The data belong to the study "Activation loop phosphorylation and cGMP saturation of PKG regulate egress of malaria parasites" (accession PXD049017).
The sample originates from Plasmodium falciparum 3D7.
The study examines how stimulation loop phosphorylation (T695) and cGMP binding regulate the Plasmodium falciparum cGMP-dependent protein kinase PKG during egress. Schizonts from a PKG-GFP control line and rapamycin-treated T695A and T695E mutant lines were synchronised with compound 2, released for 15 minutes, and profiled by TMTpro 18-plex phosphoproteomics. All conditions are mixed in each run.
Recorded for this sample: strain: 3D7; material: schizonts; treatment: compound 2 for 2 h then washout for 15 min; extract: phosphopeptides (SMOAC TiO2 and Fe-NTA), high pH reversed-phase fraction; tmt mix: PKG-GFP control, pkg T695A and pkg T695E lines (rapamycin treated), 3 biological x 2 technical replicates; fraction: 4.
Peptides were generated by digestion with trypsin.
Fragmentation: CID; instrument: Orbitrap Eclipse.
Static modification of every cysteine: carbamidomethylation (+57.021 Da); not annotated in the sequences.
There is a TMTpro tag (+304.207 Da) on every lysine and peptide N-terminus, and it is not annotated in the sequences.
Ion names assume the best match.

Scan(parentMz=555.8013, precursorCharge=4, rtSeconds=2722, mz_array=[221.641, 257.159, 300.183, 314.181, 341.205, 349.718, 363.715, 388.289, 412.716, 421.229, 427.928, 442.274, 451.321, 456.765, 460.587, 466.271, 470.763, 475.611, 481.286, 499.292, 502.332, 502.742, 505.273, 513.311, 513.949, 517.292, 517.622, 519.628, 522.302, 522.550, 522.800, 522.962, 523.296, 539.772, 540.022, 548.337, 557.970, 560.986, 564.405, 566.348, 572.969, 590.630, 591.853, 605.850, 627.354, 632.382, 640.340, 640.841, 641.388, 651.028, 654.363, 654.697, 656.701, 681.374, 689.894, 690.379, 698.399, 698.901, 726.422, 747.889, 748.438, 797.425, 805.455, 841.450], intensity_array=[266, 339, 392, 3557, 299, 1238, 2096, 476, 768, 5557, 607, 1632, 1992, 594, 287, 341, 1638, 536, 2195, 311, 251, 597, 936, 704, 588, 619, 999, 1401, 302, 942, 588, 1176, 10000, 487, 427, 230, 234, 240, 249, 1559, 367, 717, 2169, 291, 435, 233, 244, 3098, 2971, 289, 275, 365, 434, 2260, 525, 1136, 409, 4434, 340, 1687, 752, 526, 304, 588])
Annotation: y1 +K at 451.321, y2 +D at 566.348, y3 +D at 681.374, y5^2 +S[Phospho]K at 640.841, y6^2 +V at 690.379, y6^3 at 460.587, y7^2 +D at 747.889, y8^2 +V at 797.425, b1 +H at 442.274, b1^2 at 221.641, b2 +A at 513.311, b2^2 at 257.159, b3 +N at 627.354, b3^2 at 314.181, b4 +V at 726.422, b4^2 at 363.715, b5 +D at 841.450, b5^2 at 421.229, b6^2 +V at 470.763, b8^3 +S[Phospho]K at 513.949, b10^3 +DD at 590.630, y2-H2O at 548.337, y5-H3PO4^2 at 591.853, y6-H3PO4^2 at 641.388, y7-H3PO4^2 at 698.901, y8-H3PO4^2 at 748.438, y9-H3PO4^2 at 805.455, b5-NH3^2 at 412.716, b7-H3PO4^2 at 505.273
Match: HANVDVS[Phospho]KDDK (confidence 99%)
Modifications: phosphorylation on S7
Monoisotopic mass: 2219.1769 Da
Mass error: -0.4 ppm
Share of listed intensity explained: 60%
Bonds covered: 9 of 10
From protein: Chromodomain-helicase-DNA-binding protein 1 homolog, putative (PF3D7_1023900, Q8IJG6)
Residues: 2734-2744
Order not shown by the fragments: S7-K8